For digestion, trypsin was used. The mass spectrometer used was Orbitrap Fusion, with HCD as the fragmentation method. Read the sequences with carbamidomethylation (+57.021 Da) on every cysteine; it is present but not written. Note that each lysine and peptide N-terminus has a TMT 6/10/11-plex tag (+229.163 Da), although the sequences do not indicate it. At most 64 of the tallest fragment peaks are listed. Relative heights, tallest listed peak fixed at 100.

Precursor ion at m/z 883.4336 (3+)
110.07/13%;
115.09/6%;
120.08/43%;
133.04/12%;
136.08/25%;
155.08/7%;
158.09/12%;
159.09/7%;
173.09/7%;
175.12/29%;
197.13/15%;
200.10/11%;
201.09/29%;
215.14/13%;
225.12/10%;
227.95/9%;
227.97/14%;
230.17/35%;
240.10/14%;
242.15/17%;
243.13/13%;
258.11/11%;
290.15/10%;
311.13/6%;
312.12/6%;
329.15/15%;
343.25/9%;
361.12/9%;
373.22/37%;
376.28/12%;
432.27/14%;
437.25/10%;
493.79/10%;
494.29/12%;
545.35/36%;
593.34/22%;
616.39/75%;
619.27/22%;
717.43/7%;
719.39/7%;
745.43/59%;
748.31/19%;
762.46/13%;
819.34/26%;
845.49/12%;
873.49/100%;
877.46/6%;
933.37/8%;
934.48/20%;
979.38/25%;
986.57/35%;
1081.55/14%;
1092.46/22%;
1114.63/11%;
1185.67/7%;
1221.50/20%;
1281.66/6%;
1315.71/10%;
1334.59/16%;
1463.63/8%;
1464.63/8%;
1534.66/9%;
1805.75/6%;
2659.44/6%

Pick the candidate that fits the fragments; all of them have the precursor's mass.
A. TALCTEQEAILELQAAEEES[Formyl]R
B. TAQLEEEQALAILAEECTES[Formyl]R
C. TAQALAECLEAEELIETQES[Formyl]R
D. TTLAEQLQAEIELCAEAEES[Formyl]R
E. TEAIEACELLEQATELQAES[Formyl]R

Option D: TTLAEQLQAEIELCAEAEES[Formyl]R.

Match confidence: good
Interpreted peaks: b6 873.49; b4 616.39; b5 745.43; b3 545.35; b7 986.57; whole tag 230.17; y1 175.12; AE internal 201.09; y7 819.34; y8 979.38; y5 619.27; y9 1092.46; y10 1221.50; y6 748.31; QL internal 242.15; y11 1334.59; TL-H2O internal 197.13; AEQ internal 329.15; EQ-H2O internal 240.10; b2 432.27; EI internal 243.13; TL internal 215.14; imm(C(cam)) 133.04; a6 845.49; y1-NH3 158.09; QA internal 200.10; EQ internal 258.11; b8 1114.63; y2 290.15; EI-H2O internal 225.12; CAE internal 361.12; y13 1534.66; y12 M+1 1464.63; y12 1463.63; AE-CO internal 173.09; a5 717.43; b9 1185.67; AEQ-H2O internal 311.13